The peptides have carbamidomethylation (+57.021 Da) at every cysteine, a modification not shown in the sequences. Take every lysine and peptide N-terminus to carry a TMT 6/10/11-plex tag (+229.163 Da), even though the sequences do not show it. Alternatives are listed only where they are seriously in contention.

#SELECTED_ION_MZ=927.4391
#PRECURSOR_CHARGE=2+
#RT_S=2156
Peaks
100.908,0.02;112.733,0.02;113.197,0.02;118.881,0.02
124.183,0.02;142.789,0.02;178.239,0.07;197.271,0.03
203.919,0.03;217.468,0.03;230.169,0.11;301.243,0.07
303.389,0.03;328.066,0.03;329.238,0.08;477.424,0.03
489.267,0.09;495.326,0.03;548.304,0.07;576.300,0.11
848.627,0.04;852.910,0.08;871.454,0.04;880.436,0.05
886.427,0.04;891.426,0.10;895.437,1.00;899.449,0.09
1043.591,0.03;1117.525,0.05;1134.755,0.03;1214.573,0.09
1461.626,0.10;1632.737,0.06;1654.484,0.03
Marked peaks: b1 +V 329.238, b2 +C 489.267, b3 +S 576.300, b6 +PPE 899.449, y8-CH4SO 891.426, y10-CH4SO 1117.525, y11-CH4SO 1214.573, a1 301.243, a3 548.304, a6 871.454, precursor-CH4SO 2+ 895.437, whole tag 230.169
Best hit: VCSPPEPYAM[Oxidation]QSSR [0.90]
PTMs: oxidation on M10
Formula: C75[13C]4H125N20[15N]O26S2
Mass error: -0.8 ppm
Matched intensity: 68%
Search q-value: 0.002
Protein match: Alpha-2-macroglobulin (A2M, A0ABI7YCN6)
Order not fixed by the main ion series: P4-E6, P7-R14

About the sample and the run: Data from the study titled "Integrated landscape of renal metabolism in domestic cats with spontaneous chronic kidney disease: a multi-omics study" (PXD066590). Sample species: Felis catus. Recorded for this sample: material: kidney cortex. Digestion protease: trypsin. These spectra were measured on Orbitrap Fusion Lumos.